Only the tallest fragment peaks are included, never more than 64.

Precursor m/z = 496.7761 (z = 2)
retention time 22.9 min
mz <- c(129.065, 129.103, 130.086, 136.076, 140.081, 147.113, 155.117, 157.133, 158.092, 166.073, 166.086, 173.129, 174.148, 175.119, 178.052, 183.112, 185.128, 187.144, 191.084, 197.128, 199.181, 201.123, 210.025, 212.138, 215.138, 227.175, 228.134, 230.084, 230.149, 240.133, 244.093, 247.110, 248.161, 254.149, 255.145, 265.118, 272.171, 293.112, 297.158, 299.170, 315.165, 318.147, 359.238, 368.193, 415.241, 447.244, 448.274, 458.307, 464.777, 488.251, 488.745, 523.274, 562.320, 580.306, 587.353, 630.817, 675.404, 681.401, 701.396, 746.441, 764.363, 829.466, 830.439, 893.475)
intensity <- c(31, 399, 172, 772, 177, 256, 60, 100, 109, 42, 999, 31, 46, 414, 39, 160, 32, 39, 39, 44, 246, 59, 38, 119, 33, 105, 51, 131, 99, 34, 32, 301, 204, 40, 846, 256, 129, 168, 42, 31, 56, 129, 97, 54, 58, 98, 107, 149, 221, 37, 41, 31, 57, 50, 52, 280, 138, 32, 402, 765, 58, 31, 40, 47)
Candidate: VM(+15.99)ALNSITK
Probability correct: 99%
PTMs: oxidation on M2
Matched intensity: 34%
Bond coverage: 7 of 8
Protein match: RCR-type E3 ubiquitin transferase (DDB_G0284853, Q54P29)
Protein's organism: Dictyostelium discoideum
Observed mass: 991.538 Da
Ion assignments:
129.10,y1-H2O
130.09,y1-NH3
147.11,y1
183.11,b2-CH4SO
230.15,y2-H2O
247.11,b2
248.16,y2
254.15,b3-CH4SO
297.16,int. LNS-H2O
299.17,int. ALN
315.17,int. LNS
318.15,b3
415.24,y8-CH4SO++
447.24,y8++
448.27,y4
464.78,precursor-CH4SO++
562.32,y5
675.40,y6
746.44,y7
893.48,y8
Further peaks fit a co-eluting peptide: YENEVALR [z=2] - y1 175.12, b2 293.11, y3 359.24, y4 458.31, y5 587.35, y6 701.40, y7 830.44

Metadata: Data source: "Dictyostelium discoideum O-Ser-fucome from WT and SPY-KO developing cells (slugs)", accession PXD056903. Biological source: Dictyostelium discoideum. Experimental condition: strain: AX3; genotype: wild type; treatment: immunoprecipitation with anti-O-Ser-fucose antibody; extract: anti-FOS immunoprecipitate. Digest: trypsin. How were the spectra acquired? On Q Exactive Plus, using HCD.